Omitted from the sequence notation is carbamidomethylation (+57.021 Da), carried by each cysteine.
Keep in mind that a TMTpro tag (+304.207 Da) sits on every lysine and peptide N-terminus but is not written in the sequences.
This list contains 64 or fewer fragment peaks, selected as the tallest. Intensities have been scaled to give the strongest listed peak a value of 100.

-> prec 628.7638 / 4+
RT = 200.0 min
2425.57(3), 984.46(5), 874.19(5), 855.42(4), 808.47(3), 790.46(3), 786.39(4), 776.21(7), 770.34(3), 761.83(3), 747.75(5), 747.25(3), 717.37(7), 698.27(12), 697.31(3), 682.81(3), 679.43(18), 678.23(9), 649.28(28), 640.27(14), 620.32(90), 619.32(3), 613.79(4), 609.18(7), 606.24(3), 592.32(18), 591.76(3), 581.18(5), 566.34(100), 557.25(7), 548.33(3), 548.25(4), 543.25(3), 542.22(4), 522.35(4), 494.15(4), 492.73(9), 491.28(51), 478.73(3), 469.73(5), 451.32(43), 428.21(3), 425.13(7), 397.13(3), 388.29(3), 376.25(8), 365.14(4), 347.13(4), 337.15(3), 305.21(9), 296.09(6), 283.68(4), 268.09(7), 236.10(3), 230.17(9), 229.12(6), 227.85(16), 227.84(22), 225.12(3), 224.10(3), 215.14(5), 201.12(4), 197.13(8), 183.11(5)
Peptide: ADEPS(ph)S(ph)EES(ph)DLEIDK (high)
Calculated monoisotopic mass: 2511.0241 Da
Mass error: +0.8 ppm
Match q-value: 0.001
Residues whose order the peaks leave open: S5-L11
Peak annotations:
2425.57(3) ?, 984.46(5) ?, 874.19(5) ?, 855.42(4) ?, 808.47(3) y4, 790.46(3) y4-H2O, 786.39(4) b5-H3PO4, 776.21(7) ?, 770.34(3) ?, 761.83(3) ?, 747.75(5) ?, 747.25(3) ?, 717.37(7) b4, 698.27(12) ?, 697.31(3) ?, 682.81(3) ?, 679.43(18) y3, 678.23(9) ?, 649.28(28) ?, 640.27(14) ?, 620.32(90) b3, 619.32(3) ?, 613.79(4) ?, 609.18(7) ?, 606.24(3) ?, 592.32(18) a3, 591.76(3) ?, 581.18(5) ?, 566.34(100) y2, 557.25(7) ?, 548.33(3) y2-H2O, 548.25(4) ?, 543.25(3) ?, 542.22(4) ?, 522.35(4) ?, 494.15(4) ?, 492.73(9) ?, 491.28(51) b2, 478.73(3) ?, 469.73(5) ?, 451.32(43) y1, 428.21(3) ?, 425.13(7) ?, 397.13(3) ?, 388.29(3) ?, 376.25(8) b1, 365.14(4) ?, 347.13(4) ?, 337.15(3) ?, 305.21(9) tag ion, 296.09(6) ?, 283.68(4) y2^2, 268.09(7) ?, 236.10(3) ?, 230.17(9) ?, 229.12(6) int DL, 227.85(16) ?, 227.84(22) ?, 225.12(3) ?, 224.10(3) ?, 215.14(5) ?, 201.12(4) int DL-CO, 197.13(8) ?, 183.11(5) ?

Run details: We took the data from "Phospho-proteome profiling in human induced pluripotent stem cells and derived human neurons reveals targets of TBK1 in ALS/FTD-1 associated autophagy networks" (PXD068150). Derived from Homo sapiens. Sample conditions: method: TMTpro 18-plex, Orbitrap HCD MS2. Digestion was done with trypsin. The spectra were recorded with HCD fragmentation.